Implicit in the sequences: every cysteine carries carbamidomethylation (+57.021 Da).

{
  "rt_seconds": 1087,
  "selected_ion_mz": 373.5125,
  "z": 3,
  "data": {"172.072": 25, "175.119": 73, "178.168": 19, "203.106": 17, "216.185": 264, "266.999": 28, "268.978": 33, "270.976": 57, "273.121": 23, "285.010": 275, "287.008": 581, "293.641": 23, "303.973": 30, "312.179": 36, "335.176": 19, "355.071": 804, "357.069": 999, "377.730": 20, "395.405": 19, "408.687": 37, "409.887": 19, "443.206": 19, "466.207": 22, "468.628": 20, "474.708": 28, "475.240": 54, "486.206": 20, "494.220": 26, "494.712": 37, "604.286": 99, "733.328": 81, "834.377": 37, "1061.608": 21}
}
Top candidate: LGNTEEYHR
ID confidence: 90%
Modifications: none
Elemental formula: C47H71N15O17
Monoisotopic mass: 1117.5152 Da
Precursor mass error: +0.4 ppm
Explained intensity: 14%
Measured neutral mass: 1117.516 Da
Order not fixed by the main ion series: L1-G2
Annotated peaks: 175.119 y1, 293.641 y4-18^2+, 312.179 y2, 408.687 y6-18^2+, 474.708 y7^2+, 475.240 y3, 494.220 y8-18^2+, 494.712 y8-17^2+, 604.286 y4, 733.328 y5, 834.377 y6

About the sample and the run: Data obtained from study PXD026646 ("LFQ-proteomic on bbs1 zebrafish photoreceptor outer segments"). Species sampled: Danio rerio. Conditions of this sample: material: photoreceptor outer segments (retina); genotype: bbs1 knockout; time: adult, 5 months; extract: sucrose gradient enriched outer segments. Protease: trypsin. Acquired on Q Exactive HF with HCD.